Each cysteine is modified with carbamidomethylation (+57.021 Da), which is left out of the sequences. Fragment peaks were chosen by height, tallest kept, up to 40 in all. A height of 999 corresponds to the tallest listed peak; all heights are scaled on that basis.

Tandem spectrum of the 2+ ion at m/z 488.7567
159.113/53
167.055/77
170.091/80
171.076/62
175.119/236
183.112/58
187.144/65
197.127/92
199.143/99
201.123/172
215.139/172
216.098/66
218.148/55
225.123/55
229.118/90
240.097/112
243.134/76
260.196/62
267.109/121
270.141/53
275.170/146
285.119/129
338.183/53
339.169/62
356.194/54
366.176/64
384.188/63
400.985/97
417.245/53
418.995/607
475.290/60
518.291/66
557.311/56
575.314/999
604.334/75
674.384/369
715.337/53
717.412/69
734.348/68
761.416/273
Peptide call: GGTSVGTLER
Confidence in the match: 0.99
Calculated mass: 975.4985 Da
Precursor error: +0.3 ppm
Matched intensity: 52%
Bond coverage: 6 of 9
Protein's organism: Aquifex aeolicus
Cleavage: one end was not made by the enzyme
Residues the ladder does not order: G1-T3, L8-E9
Annotation:
159.113/53 ?
167.055/77 ?
170.091/80 ?
171.076/62 ?
175.119/236 y1
183.112/58 ?
187.144/65 internal TL-28
197.127/92 internal TL-18
199.143/99 ?
201.123/172 ?
215.139/172 internal TL
216.098/66 b3
218.148/55 ?
225.123/55 internal LE-18
229.118/90 ?
240.097/112 ?
243.134/76 internal LE
260.196/62 ?
267.109/121 ?
270.141/53 ?
275.170/146 ?
285.119/129 b4-18
338.183/53 ?
339.169/62 ?
356.194/54 ?
366.176/64 ?
384.188/63 b5-18
400.985/97 ?
417.245/53 y3
418.995/607 ?
475.290/60 ?
518.291/66 y4
557.311/56 ?
575.314/999 y5
604.334/75 ?
674.384/369 y6
715.337/53 ?
717.412/69 ?
734.348/68 ?
761.416/273 y7

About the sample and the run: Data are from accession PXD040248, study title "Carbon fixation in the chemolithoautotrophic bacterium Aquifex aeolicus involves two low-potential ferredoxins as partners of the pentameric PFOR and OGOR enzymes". Organism(s): Aquifex aeolicus. Recorded for this sample: strain: VF5; material: cells; medium: SME mineral medium with thiosulfate under H2/CO2; time: late exponential phase; extract: total protein extract (5% SDS), S-Trap digestion. The digestion used trypsin. Peptides were fragmented with HCD and the spectra were recorded on Q Exactive.